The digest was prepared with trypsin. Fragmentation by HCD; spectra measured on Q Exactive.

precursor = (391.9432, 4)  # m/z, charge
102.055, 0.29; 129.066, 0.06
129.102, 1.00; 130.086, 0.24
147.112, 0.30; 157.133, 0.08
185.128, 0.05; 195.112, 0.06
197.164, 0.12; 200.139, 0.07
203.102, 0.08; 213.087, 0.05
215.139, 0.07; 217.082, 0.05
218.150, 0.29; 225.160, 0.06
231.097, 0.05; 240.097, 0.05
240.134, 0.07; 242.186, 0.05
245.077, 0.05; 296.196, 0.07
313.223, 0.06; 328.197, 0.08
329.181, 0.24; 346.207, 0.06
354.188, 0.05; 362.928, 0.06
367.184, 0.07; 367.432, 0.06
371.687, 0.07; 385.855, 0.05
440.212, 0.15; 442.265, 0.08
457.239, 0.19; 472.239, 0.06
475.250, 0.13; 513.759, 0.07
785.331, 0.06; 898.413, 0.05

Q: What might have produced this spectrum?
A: KLAEKDEEM[Oxidation]EQAK
Reliability: 0.99

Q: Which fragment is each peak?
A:
102.06,E immonium
129.10,y1-H2O
130.09,y1-NH3
147.11,y1
200.14,y2-H2O
218.15,y2
225.16,b2-NH3
242.19,b2
296.20,b3-NH3
313.22,b3
328.20,y3-H2O
329.18,y3-NH3
346.21,y3
442.27,b4
457.24,y4-H2O
472.24,b8²⁺
475.25,y4

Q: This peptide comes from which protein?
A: Myosin-6 (MYH6, P13533), residues 1577 to 1589; the same sequence is also encoded elsewhere (other genes: 1).